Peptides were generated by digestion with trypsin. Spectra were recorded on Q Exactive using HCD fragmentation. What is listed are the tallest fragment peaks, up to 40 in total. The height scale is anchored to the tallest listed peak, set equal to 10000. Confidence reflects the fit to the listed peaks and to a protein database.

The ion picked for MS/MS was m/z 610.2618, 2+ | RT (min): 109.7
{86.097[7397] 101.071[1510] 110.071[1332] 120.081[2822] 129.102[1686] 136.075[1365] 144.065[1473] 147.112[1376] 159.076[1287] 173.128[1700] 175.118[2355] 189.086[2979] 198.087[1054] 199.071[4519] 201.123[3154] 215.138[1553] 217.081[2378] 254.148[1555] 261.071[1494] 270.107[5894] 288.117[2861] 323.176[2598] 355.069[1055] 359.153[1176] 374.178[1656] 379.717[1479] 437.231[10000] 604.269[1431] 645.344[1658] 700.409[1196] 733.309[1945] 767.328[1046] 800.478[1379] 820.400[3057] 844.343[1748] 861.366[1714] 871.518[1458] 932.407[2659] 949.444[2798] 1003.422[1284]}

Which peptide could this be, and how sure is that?
DTAAQETEHAF (99%)

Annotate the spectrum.
101.071 immonium Q; 110.071 immonium H; 120.081 immonium F; 189.086 a2; 199.071 b2-H2O; 217.081 b2; 270.107 b3-H2O; 288.117 b3; 359.153 b4; 374.178 y3; 604.269 y5; 733.309 y6; 844.343 y7-NH3; 861.366 y7; 932.407 y8

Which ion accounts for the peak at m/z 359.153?
That peak, m/z 359.153, is b4: the first 4 residues (DTAA), charge 1+.

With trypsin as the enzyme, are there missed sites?
No missed sites.

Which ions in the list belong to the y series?
y3, y5, y6, y7 and y8.

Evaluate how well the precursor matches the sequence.
Error -5.1 ppm vs. calculated m/z 610.2649.